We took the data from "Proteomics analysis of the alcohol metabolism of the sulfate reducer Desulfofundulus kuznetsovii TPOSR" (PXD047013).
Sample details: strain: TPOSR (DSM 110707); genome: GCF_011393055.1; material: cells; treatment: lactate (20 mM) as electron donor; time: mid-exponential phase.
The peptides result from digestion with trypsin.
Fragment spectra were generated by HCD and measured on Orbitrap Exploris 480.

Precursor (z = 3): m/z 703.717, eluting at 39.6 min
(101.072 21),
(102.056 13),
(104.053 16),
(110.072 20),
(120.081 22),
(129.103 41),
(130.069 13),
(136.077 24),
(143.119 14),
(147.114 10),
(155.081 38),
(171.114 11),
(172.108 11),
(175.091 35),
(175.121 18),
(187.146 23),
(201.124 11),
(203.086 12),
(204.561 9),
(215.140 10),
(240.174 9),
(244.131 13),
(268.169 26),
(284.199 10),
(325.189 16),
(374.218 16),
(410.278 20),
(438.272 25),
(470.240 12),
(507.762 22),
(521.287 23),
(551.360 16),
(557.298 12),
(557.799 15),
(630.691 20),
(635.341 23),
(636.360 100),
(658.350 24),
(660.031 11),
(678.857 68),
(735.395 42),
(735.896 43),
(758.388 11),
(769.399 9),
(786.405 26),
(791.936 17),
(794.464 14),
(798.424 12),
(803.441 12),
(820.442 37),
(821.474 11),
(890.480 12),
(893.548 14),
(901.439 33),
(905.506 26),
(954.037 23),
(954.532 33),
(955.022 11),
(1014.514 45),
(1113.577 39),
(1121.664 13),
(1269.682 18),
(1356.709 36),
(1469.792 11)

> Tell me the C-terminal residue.
R, that is, arginine.

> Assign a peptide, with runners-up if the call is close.
MAPGLGLISGVVIDQHFAQR
Chance of being right: 99%
Other possibilities: none found

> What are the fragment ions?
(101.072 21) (Imm-Q),
(102.056 13) (?),
(104.053 16) (Imm-M),
(110.072 20) (Imm-H),
(120.081 22) (Imm-F),
(129.103 41) (?),
(130.069 13) (?),
(136.077 24) (?),
(143.119 14) (internal GL-CO),
(147.114 10) (?),
(155.081 38) (internal PG),
(171.114 11) (internal GL),
(172.108 11) (?),
(175.091 35) (a2),
(175.121 18) (y1),
(187.146 23) (?),
(201.124 11) (internal IS),
(203.086 12) (b2),
(204.561 9) (?),
(215.140 10) (?),
(240.174 9) (?),
(244.131 13) (internal SGV),
(268.169 26) (internal PGL),
(284.199 10) (internal LGL),
(325.189 16) (internal PGLG),
(374.218 16) (y3),
(410.278 20) (?),
(438.272 25) (internal PGLGL),
(470.240 12) (b5),
(507.762 22) (y8(2+)),
(521.287 23) (y4),
(551.360 16) (internal PGLGLI),
(557.298 12) (y9(2+)),
(557.799 15) (y9(2+) 13C),
(630.691 20) (?),
(635.341 23) (y11(2+)),
(636.360 100) (y18(3+)),
(658.350 24) (y5),
(660.031 11) (?),
(678.857 68) (y12(2+)),
(735.395 42) (y13(2+)),
(735.896 43) (y13(2+) 13C),
(758.388 11) (?),
(769.399 9) (?),
(786.405 26) (y6),
(791.936 17) (y14(2+)),
(794.464 14) (?),
(798.424 12) (?),
(803.441 12) (?),
(820.442 37) (y15(2+)),
(821.474 11) (?),
(890.480 12) (?),
(893.548 14) (?),
(901.439 33) (y7),
(905.506 26) (y17(2+)),
(954.037 23) (y18(2+)),
(954.532 33) (y18(2+) 13C),
(955.022 11) (?),
(1014.514 45) (y8),
(1113.577 39) (y9),
(1121.664 13) (?),
(1269.682 18) (y11),
(1356.709 36) (y12),
(1469.792 11) (y13)